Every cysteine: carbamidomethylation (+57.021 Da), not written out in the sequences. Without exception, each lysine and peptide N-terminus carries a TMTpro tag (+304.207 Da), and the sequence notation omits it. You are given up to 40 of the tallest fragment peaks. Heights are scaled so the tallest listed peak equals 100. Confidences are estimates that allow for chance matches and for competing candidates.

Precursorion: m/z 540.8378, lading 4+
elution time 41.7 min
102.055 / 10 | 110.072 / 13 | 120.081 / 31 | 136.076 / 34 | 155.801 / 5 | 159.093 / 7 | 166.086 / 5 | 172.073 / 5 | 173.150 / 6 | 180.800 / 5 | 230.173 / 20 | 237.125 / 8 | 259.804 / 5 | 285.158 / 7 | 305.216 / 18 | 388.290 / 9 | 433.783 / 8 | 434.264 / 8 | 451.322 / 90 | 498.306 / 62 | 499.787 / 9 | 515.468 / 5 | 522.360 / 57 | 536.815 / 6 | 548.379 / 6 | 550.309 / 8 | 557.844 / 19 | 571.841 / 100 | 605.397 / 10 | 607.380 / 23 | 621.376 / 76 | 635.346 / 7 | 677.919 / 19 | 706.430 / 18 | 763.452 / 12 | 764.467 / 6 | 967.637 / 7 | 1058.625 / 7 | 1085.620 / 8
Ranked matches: {"EKEFVLGNLAK": 0.99}
Mods: only the fixed ones; Molecular formula: C81[13C]21H169N17[15N]6O26; Error: +3.9 ppm; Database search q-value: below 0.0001; Protein: Alanine aminotransferase 2 (Gpt2, Q8BGT5); Position in protein: 404-414; Measured neutral mass: 2159.322 Da; Residues the ladder does not order: none
Fragment annotation:
102.055 / 10 (imm(E)) | 110.072 / 13 (?) | 120.081 / 31 (imm(F)) | 136.076 / 34 (?) | 155.801 / 5 (?) | 159.093 / 7 (?) | 166.086 / 5 (?) | 172.073 / 5 (internal GN) | 173.150 / 6 (?) | 180.800 / 5 (?) | 230.173 / 20 (?) | 237.125 / 8 (?) | 259.804 / 5 (?) | 285.158 / 7 (internal LGN) | 305.216 / 18 (whole tag) | 388.290 / 9 (?) | 433.783 / 8 (b2²⁺) | 434.264 / 8 (b1) | 451.322 / 90 (y1) | 498.306 / 62 (b3²⁺) | 499.787 / 9 (?) | 515.468 / 5 (?) | 522.360 / 57 (y2) | 536.815 / 6 (?) | 548.379 / 6 (?) | 550.309 / 8 (?) | 557.844 / 19 (?) | 571.841 / 100 (b4²⁺) | 605.397 / 10 (?) | 607.380 / 23 (?) | 621.376 / 76 (b5²⁺) | 635.346 / 7 (?) | 677.919 / 19 (b6²⁺) | 706.430 / 18 (b7²⁺) | 763.452 / 12 (b8²⁺) | 764.467 / 6 (?) | 967.637 / 7 (?) | 1058.625 / 7 (?) | 1085.620 / 8 (?)

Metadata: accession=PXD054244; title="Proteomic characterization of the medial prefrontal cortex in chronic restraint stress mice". The sample was taken from Mus musculus. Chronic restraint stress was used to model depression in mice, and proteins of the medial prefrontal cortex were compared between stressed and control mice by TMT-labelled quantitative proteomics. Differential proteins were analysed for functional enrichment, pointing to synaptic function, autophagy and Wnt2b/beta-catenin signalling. Recorded for this sample: material: medial prefrontal cortex. Protease used: trypsin. What were the spectra measured on? Orbitrap Fusion Lumos.